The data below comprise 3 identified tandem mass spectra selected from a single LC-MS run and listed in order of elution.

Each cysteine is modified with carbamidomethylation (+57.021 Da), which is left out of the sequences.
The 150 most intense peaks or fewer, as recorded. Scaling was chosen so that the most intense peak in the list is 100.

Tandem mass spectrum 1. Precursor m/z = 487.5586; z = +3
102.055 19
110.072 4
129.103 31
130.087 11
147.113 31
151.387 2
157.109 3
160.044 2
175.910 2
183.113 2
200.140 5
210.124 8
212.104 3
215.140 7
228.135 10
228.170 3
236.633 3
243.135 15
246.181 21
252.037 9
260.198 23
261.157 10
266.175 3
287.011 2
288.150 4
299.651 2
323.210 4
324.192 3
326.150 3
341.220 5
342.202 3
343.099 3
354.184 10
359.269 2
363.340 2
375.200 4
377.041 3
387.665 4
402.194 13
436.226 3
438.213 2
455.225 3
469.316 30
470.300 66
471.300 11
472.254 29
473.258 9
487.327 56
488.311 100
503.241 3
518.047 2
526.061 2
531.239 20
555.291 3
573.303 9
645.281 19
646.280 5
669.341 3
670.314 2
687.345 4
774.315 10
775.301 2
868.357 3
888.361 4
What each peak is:
* 102.055 = immonium E
* 129.103 = y1-H2O+
* 130.087 = y1-NH3+
* 147.113 = y1+
* 236.633 = y4++
* 261.157 = y2+
* 288.150 = b2+
* 326.150 = int(PNN)
* 375.200 = y3+
* 387.665 = b6++
* 402.194 = b3+
* 455.225 = y4-NH3+
* 472.254 = y4+
* 473.258 = y4+ isotope
* 503.241 = a4+
* 531.239 = b4+
* 555.291 = y5-H2O+
* 573.303 = y5+
* 645.281 = b5+
* 646.280 = b5+ isotope
* 669.341 = y6-H2O+
* 670.314 = y6-NH3+
* 687.345 = y6+
* 888.361 = b7+
Plausible peptides:
- RMNENENTPNNK, 99%

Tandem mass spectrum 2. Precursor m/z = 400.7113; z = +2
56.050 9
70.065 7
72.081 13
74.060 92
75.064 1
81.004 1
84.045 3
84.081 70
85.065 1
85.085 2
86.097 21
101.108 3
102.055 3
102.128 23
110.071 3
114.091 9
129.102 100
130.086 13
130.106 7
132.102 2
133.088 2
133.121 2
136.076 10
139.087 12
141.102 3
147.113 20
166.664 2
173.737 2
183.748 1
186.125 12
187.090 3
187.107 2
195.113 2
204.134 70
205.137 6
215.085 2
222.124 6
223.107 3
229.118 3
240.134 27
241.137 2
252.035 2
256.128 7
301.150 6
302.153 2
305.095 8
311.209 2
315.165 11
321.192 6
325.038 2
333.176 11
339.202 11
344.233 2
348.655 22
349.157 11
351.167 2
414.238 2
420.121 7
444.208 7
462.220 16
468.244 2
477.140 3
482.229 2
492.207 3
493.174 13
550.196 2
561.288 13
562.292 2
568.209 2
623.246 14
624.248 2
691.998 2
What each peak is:
* 72.081 = immonium V
* 84.045 = a1+
* 84.081 = immonium K-NH3
* 85.085 = immonium K-NH3 isotope
* 101.108 = immonium K
* 102.055 = immonium E
* 129.102 = y1-H2O+
* 130.086 = y1-NH3+
* 130.106 = y1-H2O+ isotope
* 147.113 = y1+
* 186.125 = y2-H2O+
* 187.107 = y2-NH3+
* 204.134 = y2+
* 205.137 = y2+ isotope
* 222.124 = b2-H2O+
* 223.107 = b2-NH3+
* 240.134 = b2+
* 241.137 = b2+ isotope
* 311.209 = a3+
* 315.165 = y3-H2O+
* 321.192 = b3-H2O+
* 333.176 = y3+
* 339.202 = b3+
* 444.208 = y4-H2O+
* 462.220 = y4+
* 468.244 = b4+
* 561.288 = y5+
* 562.292 = y5+ isotope
Plausible peptides:
- [Gln->pyro-Glu]-QKVEEGK, 99%

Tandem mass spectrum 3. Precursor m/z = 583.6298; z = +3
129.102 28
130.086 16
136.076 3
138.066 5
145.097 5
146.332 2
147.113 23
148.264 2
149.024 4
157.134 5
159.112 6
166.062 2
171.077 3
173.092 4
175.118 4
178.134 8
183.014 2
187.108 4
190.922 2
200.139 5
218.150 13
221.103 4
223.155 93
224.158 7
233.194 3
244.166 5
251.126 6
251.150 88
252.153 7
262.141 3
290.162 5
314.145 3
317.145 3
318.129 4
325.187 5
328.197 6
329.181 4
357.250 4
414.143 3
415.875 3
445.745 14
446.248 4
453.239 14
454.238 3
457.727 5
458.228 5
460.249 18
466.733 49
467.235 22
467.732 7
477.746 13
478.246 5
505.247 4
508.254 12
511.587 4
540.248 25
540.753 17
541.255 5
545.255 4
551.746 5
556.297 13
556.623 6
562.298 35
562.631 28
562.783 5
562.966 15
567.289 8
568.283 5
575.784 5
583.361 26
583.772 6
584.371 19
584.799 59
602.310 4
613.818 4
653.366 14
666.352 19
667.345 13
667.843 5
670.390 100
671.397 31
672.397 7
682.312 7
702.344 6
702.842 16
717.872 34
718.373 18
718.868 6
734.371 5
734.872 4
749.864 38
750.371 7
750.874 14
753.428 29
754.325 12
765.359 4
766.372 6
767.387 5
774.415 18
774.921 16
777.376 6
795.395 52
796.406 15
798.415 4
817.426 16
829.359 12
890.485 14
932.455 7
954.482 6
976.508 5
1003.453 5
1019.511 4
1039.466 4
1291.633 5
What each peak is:
* 129.102 = y1-H2O+
* 130.086 = y1-NH3+
* 147.113 = y1+
* 200.139 = y2-H2O+
* 218.150 = y2+
* 223.155 = a2+
* 224.158 = a2+ isotope
* 251.150 = b2+
* 252.153 = b2+ isotope
* 314.145 = int(NQA)
* 317.145 = int(TSQ)
* 325.187 = int(PLN)
* 328.197 = y3-H2O+
* 329.181 = y3-NH3+
* 414.143 = int(EHM[Oxidation])
* 445.745 = y8-CH4SO++
* 446.248 = y8-CH4SO++ isotope
* 457.727 = b8-H2O++
* 458.228 = b8-H2O++ isotope
* 460.249 = y4+
* 466.733 = b8++
* 467.235 = b8++ isotope
* 477.746 = y8++
* 478.246 = y8++ isotope
* 540.248 = b9++
* 540.753 = b9++ isotope
* 541.255 = b9++ 2nd isotope
* 562.298 = parent-CH4SO+++
* 562.631 = parent-CH4SO+++ isotope
* 562.966 = parent-CH4SO+++ 2nd isotope
* 567.289 = b5+
* 653.366 = y6-NH3+
* 666.352 = b6+
* 670.390 = y6+
* 671.397 = y6+ isotope
* 672.397 = y6+ 2nd isotope
* 702.344 = b12++
* 717.872 = y13-CH4SO++
* 718.373 = y13-CH4SO++ isotope
* 718.868 = y13-CH4SO++ 2nd isotope
* 749.864 = y13++
* 750.371 = y13++ isotope
* 753.428 = y7-CH4SO+
* 766.372 = b13++
* 777.376 = b7-H2O+
* 795.395 = b7+
* 817.426 = y7+
* 890.485 = y8-CH4SO+
* 932.455 = b8+
* 954.482 = y8+
Plausible peptides:
- HLTSQVEHM[Oxidation]PLNQAK, 99%

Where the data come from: The study profiles the whole proteomes of 7 Helicobacter pylori strains by LC-MS/MS. It searches the data against a non-redundant tryptic peptide database built from 52 sequenced H. pylori genomes, so that strains without a sequenced genome can also be analysed. Strains are clustered by proteome profile and compared with genome-based clustering, and phosphorylation sites are identified. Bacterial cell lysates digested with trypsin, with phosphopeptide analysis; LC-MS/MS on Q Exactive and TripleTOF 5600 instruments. Experimental condition: organism: Helicobacter pylori. Digestion enzyme: trypsin.